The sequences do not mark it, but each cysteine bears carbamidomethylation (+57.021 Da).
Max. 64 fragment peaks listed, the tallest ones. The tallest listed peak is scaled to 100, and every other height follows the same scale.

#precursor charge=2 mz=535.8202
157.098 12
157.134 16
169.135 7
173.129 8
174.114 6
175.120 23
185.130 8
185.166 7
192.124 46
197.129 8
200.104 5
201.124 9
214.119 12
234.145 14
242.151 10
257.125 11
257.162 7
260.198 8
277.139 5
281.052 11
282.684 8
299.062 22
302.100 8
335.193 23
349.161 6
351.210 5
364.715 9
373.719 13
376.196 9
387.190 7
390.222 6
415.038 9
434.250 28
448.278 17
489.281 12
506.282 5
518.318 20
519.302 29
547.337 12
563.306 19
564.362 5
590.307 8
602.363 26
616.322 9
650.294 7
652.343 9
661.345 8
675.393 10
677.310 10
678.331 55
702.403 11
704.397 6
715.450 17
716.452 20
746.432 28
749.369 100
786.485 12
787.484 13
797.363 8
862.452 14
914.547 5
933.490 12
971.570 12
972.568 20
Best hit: VGGAAILLSNR
Confidence: 99%
PTMs: none | Elemental formula: C46H83N15O14 | Protein: 3-ketoacyl-CoA synthase (CHLRE_17g722150v5, A0A2K3CQF4) | Species: Chlamydomonas reinhardtii | Order not fixed by the main ion series: S9-N10
Peak labels: 157.10 [b2] | 175.12 [y1] | 214.12 [b3] | 376.20 [y3] | 489.28 [y4] | 602.36 [y5] | 715.45 [y6] | 786.49 [y7] | 914.55 [y9] | 971.57 [y10]

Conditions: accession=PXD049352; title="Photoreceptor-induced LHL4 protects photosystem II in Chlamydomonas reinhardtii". The sample was obtained from Chlamydomonas reinhardtii. The sample was digested using trypsin. Which instrument? Orbitrap Exploris 480.